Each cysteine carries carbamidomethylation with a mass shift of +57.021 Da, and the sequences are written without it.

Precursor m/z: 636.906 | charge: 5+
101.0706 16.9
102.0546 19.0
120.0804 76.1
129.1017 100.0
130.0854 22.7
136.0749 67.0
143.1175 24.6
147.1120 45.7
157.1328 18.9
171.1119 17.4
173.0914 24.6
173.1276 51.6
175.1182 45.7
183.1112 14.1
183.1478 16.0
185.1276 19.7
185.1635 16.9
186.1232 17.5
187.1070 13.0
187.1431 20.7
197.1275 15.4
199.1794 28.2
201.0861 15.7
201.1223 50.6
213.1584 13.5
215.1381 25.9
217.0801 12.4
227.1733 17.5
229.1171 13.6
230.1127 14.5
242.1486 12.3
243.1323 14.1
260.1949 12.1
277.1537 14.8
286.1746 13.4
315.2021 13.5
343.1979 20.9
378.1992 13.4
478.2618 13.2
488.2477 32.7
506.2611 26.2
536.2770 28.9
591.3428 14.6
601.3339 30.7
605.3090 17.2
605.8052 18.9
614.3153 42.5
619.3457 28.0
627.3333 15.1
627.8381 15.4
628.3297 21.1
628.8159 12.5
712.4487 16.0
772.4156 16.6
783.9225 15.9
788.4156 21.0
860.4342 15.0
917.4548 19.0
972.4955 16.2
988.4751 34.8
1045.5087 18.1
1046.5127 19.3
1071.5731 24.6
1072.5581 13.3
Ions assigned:
147.1120  y1 +K
260.1949  y2 +L
788.4156  y7
972.4955  y9 +PS
215.1381  b2 +TL
343.1979  b3 +Q
129.1017  y1-H2O
130.0854  y1-NH3
197.1275  b2-H2O
187.1431  a2
315.2021  a3
101.0706  imm Q
102.0546  imm E
120.0804  imm F
Peptide matches:
#1 TLQLETSFM[+15.9949]GN[+0.9840]KHIEDTGSTPSIGENDLK with an M+1 precursor (60%)
Precursor neutral mass: 3179.494 Da (M+1 peak)

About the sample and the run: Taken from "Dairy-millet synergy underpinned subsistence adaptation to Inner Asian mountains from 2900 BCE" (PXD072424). This sample is of Homo sapiens origin. Digestion protease: trypsin. Recorded on Q Exactive HF.